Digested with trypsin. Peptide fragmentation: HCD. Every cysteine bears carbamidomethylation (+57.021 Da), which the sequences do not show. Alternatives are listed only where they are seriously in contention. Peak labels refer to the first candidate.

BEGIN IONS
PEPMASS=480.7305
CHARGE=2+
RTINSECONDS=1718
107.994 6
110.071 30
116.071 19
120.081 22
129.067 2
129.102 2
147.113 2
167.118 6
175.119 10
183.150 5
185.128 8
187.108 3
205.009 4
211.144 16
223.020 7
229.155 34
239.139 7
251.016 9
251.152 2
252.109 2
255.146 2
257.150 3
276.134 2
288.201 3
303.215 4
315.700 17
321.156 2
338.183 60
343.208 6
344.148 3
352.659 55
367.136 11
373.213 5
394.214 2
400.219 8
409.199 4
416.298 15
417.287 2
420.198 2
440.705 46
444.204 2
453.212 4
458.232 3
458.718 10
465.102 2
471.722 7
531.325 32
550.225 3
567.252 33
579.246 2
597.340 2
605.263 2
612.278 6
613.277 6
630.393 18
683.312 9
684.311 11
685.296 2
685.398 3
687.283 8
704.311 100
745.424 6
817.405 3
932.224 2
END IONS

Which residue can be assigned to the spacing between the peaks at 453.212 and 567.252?
The interval measures 114.040 and matches asparagine (N), residue mass 114.043.

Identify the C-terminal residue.
Arginine [R].

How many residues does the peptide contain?
Length: 7 residues.

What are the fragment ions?
704.31 y5
338.18 y2
352.66 y5++
229.16 a2
567.25 y4
110.07 immonium H
116.07 a1
367.14 int. HND
175.12 y1
687.28 y5-NH3
239.14 b2-H2O
471.72 precursor-H2O++
409.20 y6++
453.21 y3
817.41 y6
550.23 y4-NH3
257.15 b2
344.15 y5-NH3++
252.11 int. HN
394.21 b3
251.15 int. IH
321.16 y2-NH3
605.26 b5-H2O

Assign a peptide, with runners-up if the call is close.
[+42.0106]-TIHNDYR (prob. 0.99)

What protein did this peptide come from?
Carbonic anhydrase 6 (CA6, P23280), residues 258 to 264.

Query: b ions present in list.
b2 and b3.

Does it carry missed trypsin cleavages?
Zero missed sites.

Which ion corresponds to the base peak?
You are looking at y5 at m/z 704.311, which corresponds to the last 5 residues (HNDYR), charge 1+.